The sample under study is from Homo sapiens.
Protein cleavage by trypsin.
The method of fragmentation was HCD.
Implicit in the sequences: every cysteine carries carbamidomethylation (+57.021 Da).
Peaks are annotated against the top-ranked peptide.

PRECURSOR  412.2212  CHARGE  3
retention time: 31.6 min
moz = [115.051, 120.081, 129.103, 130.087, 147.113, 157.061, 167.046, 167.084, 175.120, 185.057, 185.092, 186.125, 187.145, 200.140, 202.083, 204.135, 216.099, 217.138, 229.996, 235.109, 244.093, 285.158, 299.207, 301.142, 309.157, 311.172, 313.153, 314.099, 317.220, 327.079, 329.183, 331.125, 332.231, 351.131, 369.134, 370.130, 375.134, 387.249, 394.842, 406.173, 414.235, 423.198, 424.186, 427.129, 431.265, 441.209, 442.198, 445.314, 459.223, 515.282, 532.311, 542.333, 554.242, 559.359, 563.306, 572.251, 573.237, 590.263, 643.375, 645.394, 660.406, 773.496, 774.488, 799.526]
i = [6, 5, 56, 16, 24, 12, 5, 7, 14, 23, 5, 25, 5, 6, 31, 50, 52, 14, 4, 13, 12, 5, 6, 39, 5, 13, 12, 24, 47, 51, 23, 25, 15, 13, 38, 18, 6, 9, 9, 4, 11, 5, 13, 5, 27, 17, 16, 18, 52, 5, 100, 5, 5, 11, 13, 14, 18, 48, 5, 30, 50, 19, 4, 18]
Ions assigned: 129.10: y1-H2O | 130.09: y1-NH3 | 147.11: y1 | 186.13: y2-H2O | 204.14: y2 | 285.16: internal NLG | 299.21: y3-H2O | 311.17: internal ITN-H2O | 313.15: b3-NH3 | 317.22: y3 | 329.18: internal ITN | 331.13: internal SNE | 375.13: internal NEM | 414.24: y4-NH3 | 431.27: y4 | 441.21: b4-H2O | 442.20: b4-NH3 | 459.22: b4 | 515.28: y5-NH3 | 532.31: y5 | 572.25: b5-H2O | 573.24: b5-NH3 | 590.26: b5 | 645.39: y6
What it could be:
* KSNEMITNLGK - secure
PTMs: none | Chemical formula: C51H91N15O18S | Calculated monoisotopic mass: 1233.6387 Da | Precursor error: +2.5 ppm | Protein: tRNA (guanine(27)-N(2))-dimethyltransferase (TRMT1L, Q7Z2T5) | Residues: 611-621 | Taxon: Homo sapiens | Observed mass: 1233.642 Da